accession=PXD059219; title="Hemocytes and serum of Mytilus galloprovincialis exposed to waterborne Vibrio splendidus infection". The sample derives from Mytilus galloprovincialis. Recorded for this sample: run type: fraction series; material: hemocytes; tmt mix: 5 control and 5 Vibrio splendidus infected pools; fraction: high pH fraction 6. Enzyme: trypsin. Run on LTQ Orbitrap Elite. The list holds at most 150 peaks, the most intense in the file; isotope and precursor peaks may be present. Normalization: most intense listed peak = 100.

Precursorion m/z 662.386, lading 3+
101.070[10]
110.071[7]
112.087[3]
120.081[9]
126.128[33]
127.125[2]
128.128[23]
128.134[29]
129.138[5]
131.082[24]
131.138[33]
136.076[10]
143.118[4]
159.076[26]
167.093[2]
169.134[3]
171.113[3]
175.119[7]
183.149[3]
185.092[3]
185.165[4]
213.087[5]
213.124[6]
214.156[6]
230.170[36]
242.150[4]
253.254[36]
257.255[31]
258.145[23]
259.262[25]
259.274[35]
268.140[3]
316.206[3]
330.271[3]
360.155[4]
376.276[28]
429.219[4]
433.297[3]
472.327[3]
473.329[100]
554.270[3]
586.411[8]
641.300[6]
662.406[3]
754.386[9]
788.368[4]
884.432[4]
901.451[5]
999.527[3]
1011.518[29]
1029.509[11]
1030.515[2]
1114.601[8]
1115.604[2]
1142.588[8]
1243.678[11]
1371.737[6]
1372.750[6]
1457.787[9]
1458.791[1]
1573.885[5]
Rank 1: SAVLSGQRPDFIQIPK[TMT6plex]
Confidence in the match: 85%
PTMs: a TMT 6/10/11-plex tag on K16
Monoisotopic mass: 1984.1309 Da
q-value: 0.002
Protein match: Receptor-interacting serine/threonine-protein kinase 1 (MGAL_10B040088, A0A8B6D6Q9)
Observed mass: 1984.136 Da
Order not shown by the fragments: S1-A2, L4-D10, F11-Q13
Fragment assignments: 101.070 = imm. Q; 112.087 = imm. R-17; 120.081 = imm. F; 126.128 = reporter ion; 127.125 = reporter ion; 128.128 = reporter ion; 128.134 = reporter ion; 129.138 = reporter ion; 131.138 = reporter ion; 159.076 = b2; 230.170 = whole tag; 258.145 = b3; 360.155 = int(PDF); 376.276 = y1; 429.219 = int(SGQR); 473.329 = y2; 586.411 = y3; 1011.518 = b10